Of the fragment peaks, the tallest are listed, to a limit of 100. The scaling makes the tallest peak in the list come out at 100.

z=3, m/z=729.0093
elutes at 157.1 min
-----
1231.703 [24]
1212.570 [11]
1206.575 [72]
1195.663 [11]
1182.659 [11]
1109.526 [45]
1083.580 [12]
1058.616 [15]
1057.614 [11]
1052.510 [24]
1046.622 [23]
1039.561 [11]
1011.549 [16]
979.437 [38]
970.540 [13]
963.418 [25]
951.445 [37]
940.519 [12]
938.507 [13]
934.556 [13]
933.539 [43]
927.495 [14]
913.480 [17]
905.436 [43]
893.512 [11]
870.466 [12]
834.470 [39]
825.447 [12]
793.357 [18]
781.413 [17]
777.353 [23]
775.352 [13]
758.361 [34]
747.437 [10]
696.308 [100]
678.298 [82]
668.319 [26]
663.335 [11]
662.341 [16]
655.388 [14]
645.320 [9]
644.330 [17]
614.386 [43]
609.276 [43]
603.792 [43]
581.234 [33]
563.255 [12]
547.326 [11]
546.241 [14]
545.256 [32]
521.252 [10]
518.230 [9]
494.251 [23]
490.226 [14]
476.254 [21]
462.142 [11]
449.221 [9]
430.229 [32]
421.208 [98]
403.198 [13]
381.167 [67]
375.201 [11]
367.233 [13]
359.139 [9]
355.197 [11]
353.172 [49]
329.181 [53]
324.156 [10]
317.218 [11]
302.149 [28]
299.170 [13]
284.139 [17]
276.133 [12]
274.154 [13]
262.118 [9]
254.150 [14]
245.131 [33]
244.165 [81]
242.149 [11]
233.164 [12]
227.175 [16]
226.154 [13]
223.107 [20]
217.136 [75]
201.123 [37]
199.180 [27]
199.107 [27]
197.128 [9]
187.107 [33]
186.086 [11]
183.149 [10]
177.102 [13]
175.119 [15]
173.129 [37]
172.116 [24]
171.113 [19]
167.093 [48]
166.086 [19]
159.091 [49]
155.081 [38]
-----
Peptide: H[Carbamidomethyl]WLDSPWPGFFNVDGEPK
Match confidence: 50%
Close rivals: [Carbamidomethyl]-HWLDSPWPGFFNVDGEPK 20%; something unlisted 30%
These differ only in where the modification sits.
Precursor neutral mass: 2184.006 Da
Assigned peaks, taking the likeliest candidate:
m/z 696.308: b5
m/z 678.298: b5-H2O
m/z 244.165: y2
m/z 1206.575: y11
m/z 381.167: b2
m/z 353.172: a2
m/z 159.091: W immonium
m/z 167.093: a1
m/z 1109.526: y10
m/z 905.436: y8
m/z 603.792: y11++
m/z 609.276: b4
m/z 979.437: b7
m/z 155.081: internal PG
m/z 951.445: a7
m/z 758.361: y7
m/z 187.107: y3++
m/z 545.256: y5
m/z 430.229: y4
m/z 302.149: internal PGF
m/z 668.319: a5
m/z 1052.510: y9
m/z 494.251: b3
m/z 793.357: b6
m/z 644.330: y6
m/z 284.139: internal PW
m/z 490.226: b7++
m/z 226.154: y2-H2O
m/z 775.352: b6-H2O
m/z 355.197: y3-H2O
m/z 262.118: internal FN
m/z 449.221: internal PGFF

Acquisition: Species of origin: Mus musculus. Conditions of this sample: genotype: wild type. Digestion was done with trypsin. The instrument was Q Exactive Plus, and the fragmentation method was HCD.